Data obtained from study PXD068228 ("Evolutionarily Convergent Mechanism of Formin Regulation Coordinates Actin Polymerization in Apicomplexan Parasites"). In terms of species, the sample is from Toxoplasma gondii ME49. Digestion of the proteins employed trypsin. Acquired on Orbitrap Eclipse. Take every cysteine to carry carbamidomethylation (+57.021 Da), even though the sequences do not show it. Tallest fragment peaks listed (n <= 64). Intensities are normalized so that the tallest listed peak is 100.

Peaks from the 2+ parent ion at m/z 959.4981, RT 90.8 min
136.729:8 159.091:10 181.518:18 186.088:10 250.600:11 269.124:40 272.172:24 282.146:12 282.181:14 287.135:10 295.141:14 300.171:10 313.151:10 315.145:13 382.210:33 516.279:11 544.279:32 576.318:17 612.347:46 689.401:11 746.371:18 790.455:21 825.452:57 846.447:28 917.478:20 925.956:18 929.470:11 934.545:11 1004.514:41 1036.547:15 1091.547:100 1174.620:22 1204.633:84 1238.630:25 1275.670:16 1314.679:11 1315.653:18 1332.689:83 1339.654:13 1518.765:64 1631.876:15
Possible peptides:
- NATLWQLSSASFPSGVPR - 99%
Modifications: none | Theoretical neutral mass: 1916.9745 Da | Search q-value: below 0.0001 | From protein: Uncharacterized protein (TGME49_313270, S8G2W7) | Protein positions: 1383-1400 | Measured neutral mass: 1916.982 Da
Fragment assignments:
* 159.091 = imm W
* 186.088 = b2
* 269.124 = b3-H2O
* 272.172 = y2
* 287.135 = b3
* 300.171 = int(LW)
* 315.145 = int(WQ)
* 382.210 = b4-H2O
* 612.347 = y6
* 846.447 = y8
* 917.478 = y9
* 1004.514 = y10
* 1091.547 = y11
* 1204.633 = y12
* 1314.679 = y13-H2O
* 1315.653 = y13-NH3
* 1332.689 = y13
* 1518.765 = y14